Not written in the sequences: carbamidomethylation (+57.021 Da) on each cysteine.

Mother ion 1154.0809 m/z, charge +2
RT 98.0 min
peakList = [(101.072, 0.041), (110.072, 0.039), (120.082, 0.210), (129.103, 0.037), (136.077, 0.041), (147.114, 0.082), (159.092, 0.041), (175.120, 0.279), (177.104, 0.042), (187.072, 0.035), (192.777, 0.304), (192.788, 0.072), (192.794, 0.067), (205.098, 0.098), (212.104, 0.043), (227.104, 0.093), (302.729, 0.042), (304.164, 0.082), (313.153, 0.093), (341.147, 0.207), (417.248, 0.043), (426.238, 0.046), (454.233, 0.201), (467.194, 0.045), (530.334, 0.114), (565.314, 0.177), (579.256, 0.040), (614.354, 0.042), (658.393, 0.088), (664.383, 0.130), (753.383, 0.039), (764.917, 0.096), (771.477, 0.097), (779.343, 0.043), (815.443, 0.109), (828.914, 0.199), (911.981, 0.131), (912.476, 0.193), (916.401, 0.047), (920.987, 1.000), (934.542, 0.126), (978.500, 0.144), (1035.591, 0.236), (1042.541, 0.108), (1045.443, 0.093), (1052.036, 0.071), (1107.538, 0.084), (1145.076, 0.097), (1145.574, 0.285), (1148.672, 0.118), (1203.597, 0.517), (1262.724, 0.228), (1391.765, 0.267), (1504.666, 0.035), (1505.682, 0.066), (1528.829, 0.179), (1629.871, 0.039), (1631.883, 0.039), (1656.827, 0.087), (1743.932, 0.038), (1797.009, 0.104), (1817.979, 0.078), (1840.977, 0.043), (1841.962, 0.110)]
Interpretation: GFFDPNTHENLTYLQLLER (leaning); else GFFDPNTHENLTYLQLLQ(deam)R (doubtful)
Another sequence also explains some of the peaks.
Measured neutral mass: 2306.147 Da
Ion assignments (best match): 101.072 imm. Q, 110.072 imm. H, 120.082 imm. F, 136.077 imm. Y, 175.120 y1+, 177.104 a2+, 205.098 b2+, 212.104 internal-PN, 304.164 y2+, 313.153 internal-PNT, 417.248 y3+, 467.194 b4+, 530.334 y4+, 579.256 internal-PNTHE, 658.393 y5+, 764.917 y12++, 771.477 y6+, 779.343 b7+, 815.443 y13++, 911.981 y15-H2O++, 912.476 y15-NH3++, 916.401 b8+, 920.987 y15++, 934.542 y7+, 978.500 y16++, 1035.591 y8+, 1045.443 b9+, 1052.036 y17++, 1145.076 parent-H2O++, 1145.574 parent-NH3++, 1148.672 y9+, 1262.724 y10+, 1391.765 y11+, 1528.829 y12+, 1629.871 y13+, 1840.977 y15+

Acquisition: Sample from Homo sapiens. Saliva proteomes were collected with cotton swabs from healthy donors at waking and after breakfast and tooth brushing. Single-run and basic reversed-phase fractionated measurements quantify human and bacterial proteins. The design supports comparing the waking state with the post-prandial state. The sample: material: saliva; clinical group: healthy; fraction: 1. The digest was prepared with trypsin. Ions fragmented via HCD.